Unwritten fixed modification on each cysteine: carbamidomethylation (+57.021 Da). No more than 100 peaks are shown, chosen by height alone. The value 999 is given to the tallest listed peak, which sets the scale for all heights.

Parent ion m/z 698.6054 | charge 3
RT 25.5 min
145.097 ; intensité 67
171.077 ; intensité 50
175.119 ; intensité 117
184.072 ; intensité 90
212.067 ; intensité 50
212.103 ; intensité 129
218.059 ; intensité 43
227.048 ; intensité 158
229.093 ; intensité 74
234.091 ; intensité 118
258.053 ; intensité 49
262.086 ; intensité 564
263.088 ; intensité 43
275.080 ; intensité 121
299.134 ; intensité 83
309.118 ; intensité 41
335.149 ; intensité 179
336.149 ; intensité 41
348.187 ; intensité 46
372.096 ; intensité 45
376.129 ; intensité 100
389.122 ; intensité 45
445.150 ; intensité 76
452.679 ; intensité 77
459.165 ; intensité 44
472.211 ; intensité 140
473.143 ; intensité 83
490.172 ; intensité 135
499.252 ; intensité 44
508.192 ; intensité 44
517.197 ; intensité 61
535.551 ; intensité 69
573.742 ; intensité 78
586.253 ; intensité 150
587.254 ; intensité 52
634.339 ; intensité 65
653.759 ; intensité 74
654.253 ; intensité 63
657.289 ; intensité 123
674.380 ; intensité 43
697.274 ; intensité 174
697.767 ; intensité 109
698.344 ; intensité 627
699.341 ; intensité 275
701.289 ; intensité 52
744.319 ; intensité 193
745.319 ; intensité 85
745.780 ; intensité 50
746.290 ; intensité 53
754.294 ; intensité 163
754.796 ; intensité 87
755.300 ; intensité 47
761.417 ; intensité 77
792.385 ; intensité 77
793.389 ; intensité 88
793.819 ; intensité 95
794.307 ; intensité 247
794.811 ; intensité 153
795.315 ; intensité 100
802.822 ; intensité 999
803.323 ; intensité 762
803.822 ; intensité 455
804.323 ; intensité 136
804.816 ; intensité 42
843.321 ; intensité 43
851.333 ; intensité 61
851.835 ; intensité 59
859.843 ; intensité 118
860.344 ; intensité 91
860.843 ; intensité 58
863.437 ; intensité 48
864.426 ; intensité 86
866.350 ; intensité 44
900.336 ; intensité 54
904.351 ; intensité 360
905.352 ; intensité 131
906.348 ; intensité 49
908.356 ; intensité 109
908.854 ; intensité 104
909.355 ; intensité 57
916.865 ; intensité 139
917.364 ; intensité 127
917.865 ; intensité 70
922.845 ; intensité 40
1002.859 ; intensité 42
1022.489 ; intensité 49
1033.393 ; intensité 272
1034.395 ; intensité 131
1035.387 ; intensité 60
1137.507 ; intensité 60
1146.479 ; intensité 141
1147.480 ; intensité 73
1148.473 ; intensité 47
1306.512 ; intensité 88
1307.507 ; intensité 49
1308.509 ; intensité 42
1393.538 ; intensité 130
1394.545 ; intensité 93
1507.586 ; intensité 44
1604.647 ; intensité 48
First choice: TCNNPNSCLECSANHCR
How sure: 0.99
Calculated monoisotopic mass: 2092.7932 Da
Bonds covered: 15 of 16
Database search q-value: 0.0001
From protein: High cysteine membrane protein Group 5 (GL50803_0016716, A8BE83)
Protein positions: 71-87
Protein's organism: Giardia intestinalis
Marked peaks:
| m/z | ion |
|---|---|
| 175.119 | y(1) |
| 335.149 | y(2) |
| 472.211 | y(3) |
| 586.253 | y(4) |
| 657.289 | y(5) |
| 744.319 | y(6) |
| 904.351 | y(7) |
| 452.679 | y(7)++ |
| 1033.393 | y(8) |
| 517.197 | y(8)++ |
| 1146.479 | y(9) |
| 573.742 | y(9)++ |
| 1306.512 | y(10) |
| 653.759 | y(10)++ |
| 1393.538 | y(11) |
| 1507.586 | y(12) |
| 754.294 | y(12)++ |
| 1604.647 | y(13) |
| 802.822 | y(13)++ |
| 859.843 | y(14)++ |
| 916.865 | y(15)++ |
| 262.086 | b(2) |
| 376.129 | b(3) |
| 490.172 | b(4) |
| 508.192 | y(8)-H2O++ |
| 745.780 | y(12)-NH3++ |
| 793.819 | y(13)-H2O++ |
| 794.307 | y(13)-NH3++ |
| 851.333 | y(14)-NH3++ |
| 908.356 | y(15)-NH3++ |
| 473.143 | b(4)-NH3 |
| 234.091 | a(2) |
| 212.103 | NP internal |
| 229.093 | NN internal |
| 275.080 | CN internal |
| 299.134 | PNS internal |
| 389.122 | CNN internal |
| 459.165 | PNSC internal |
| 701.289 | PNSCLE internal |
| 263.088 | b(2) isotope |
| 336.149 | y(2) isotope |
| 587.254 | y(4) isotope |
| 745.319 | y(6) isotope |
| 754.796 | y(12)++ isotope |
| 755.300 | y(12)++ 2nd isotope |
| 794.811 | y(13)-NH3++ isotope |
| 795.315 | y(13)-NH3++ 2nd isotope |
| 803.323 | y(13)++ isotope |
| 803.822 | y(13)++ 2nd isotope |
| 804.323 | y(13)++ 3rd isotope |
| 851.835 | y(14)-NH3++ isotope |
| 860.344 | y(14)++ isotope |
| 860.843 | y(14)++ 2nd isotope |
| 905.352 | y(7) isotope |
| 906.348 | y(7) 2nd isotope |
| 908.854 | y(15)-NH3++ isotope |
| 909.355 | y(15)-NH3++ 2nd isotope |
| 917.364 | y(15)++ isotope |
| 917.865 | y(15)++ 2nd isotope |
| 1034.395 | y(8) isotope |
| 1147.480 | y(9) isotope |
| 1307.507 | y(10) isotope |
| 1308.509 | y(10) 2nd isotope |
| 1394.545 | y(11) isotope |

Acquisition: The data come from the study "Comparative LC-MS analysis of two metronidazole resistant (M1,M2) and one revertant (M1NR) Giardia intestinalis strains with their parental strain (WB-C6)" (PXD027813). Material from Giardia lamblia ATCC 50803 was analysed. Sample details: material: trophozoite cells; medium: TYI-S-33; strain: WB-C6; genotype: parental, metronidazole sensitive. Digestion: trypsin. The instrument was Q Exactive Plus, and the fragmentation method was HCD.